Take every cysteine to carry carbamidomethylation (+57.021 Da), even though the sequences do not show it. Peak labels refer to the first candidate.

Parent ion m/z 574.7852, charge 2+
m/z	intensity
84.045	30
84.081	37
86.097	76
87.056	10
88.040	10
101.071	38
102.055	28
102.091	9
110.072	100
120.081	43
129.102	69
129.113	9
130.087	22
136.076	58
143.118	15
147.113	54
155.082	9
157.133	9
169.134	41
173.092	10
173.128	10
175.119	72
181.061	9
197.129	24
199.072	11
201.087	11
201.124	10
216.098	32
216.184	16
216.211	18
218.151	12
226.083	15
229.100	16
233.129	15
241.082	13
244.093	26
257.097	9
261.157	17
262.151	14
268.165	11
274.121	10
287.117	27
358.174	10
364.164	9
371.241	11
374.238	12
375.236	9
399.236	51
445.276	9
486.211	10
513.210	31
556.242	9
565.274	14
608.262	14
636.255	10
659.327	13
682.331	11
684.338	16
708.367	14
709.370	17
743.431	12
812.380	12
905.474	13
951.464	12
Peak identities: y1 +K (147.113) | y2 +N (261.157) | y3 +I (374.238) | y4 +A (445.276) | y8 (905.474) | b2 +NE (244.093) | y1-H2O (129.102) | y1-NH3 (130.087) | b2-H2O (226.083) | a1 (87.056) | a2 (216.098) | imm(E-H2O) (84.045) | imm(K-NH3) (84.081) | imm(L/I) (86.097) | imm(E) (102.055)
Proposed peptides:
#1 NEAEM[Oxidation]LAINK [99%]
Modifications: oxidation on M5
Chemical formula: C47H81N13O18S
Monoisotopic mass: 1147.5543 Da
Matched intensity: 32%
Bond coverage: 5 of 9
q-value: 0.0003
Protein: Pyrethroid hydrolase Ces2e (Ces2e, Q8BK48)
Position in protein: 296-305
Neutral mass: 1147.556 Da

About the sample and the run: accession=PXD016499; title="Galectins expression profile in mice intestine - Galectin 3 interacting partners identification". Derived from Mus musculus. Experimental condition: strain: C57BL/6; material: jejunum enterocytes. Enzyme used for proteolysis: trypsin. Which fragmentation method? HCD.